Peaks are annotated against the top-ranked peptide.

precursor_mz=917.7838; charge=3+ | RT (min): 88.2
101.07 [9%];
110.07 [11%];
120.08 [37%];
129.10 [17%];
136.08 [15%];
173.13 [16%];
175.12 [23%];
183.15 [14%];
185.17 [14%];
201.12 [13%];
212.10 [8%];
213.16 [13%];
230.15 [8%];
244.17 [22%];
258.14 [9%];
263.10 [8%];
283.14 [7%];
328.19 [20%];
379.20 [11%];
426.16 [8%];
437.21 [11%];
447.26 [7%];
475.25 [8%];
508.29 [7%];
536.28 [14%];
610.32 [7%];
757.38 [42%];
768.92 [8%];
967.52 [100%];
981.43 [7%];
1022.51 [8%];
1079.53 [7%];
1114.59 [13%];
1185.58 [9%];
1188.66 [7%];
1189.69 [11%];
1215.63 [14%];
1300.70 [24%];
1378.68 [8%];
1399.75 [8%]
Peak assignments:
ion	m/z
y1 +R	175.12
y7	757.38
y7^2	379.20
y9 +PI	967.52
y10 +F	1114.59
y11 +T	1215.63
b2 +IV	213.16
b3 +D	328.19
b4 +F	475.25
a2	185.17
a4	447.26
int. SL-28	173.13
int. SL	201.12
int. DF	263.10
int. DFY	426.16
imm(Q)	101.07
imm(F)	120.08
imm(Y)	136.08
Peptide candidates: {"IVDFYPEDNNSLQTFPIPAAEVDR at M+1": "90%"}
PTMs: none | Chemical formula: C124H184N30O41 | Calculated monoisotopic mass: 2749.3235 Da | Source protein: Nuclear receptor 2C2-associated protein (NR2C2AP, Q86WQ0) | Protein positions: 89-112

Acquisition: Origin (species): Homo sapiens. Experimental condition: material: liver tissue; method: LC-MS/MS, Q Exactive HF. Proteolysis was carried out with trypsin. The fragmentation method was HCD.